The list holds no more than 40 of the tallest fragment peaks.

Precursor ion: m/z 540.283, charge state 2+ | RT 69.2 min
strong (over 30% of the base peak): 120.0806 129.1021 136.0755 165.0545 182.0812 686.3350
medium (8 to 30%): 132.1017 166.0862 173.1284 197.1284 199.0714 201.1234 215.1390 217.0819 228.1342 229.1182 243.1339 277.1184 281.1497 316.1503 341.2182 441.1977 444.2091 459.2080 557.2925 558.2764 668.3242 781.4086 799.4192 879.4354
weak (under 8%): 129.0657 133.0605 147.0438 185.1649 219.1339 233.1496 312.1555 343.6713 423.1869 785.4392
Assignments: 182.0812 y1, 281.1497 y2, 243.1339 b2, 459.2080 b4, 558.2764 b5, 686.3350 b6, 799.4192 b7, 312.1555 b3-H2O, 441.1977 b4-H2O, 668.3242 b6-H2O, 781.4086 b7-H2O, 215.1390 a2, 173.1284 int. IS-CO, 199.0714 int. SE-H2O, 201.1234 int. IS, 217.0819 int. SE, 228.1342 int. VQ, 229.1182 int. EV, 316.1503 int. SEV, 341.2182 int. VQL, 444.2091 int. SEVQ, 136.0755 immonium Y
Best candidate: EISEVQLVY - 0.99
Intensity explained: 62%
Bond coverage: 6 of 8
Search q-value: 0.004
Source protein: Vacuolar protein sorting-associated protein 8 homolog (VPS8, Q8N3P4)
Residues: 439-447
Protein's organism: Homo sapiens
Neutral mass: 1078.551 Da
Residues whose order the peaks leave open: E1-I2, S3-E4

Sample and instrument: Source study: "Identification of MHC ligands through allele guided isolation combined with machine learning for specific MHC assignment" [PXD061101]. Source species: Homo sapiens. Sample conditions: strain: LP-1; material: cell line MHC class I immunopeptides; extract: 35% acetonitrile C18 elution. Undigested sample; no protease applied. Instrument: Q Exactive, HCD.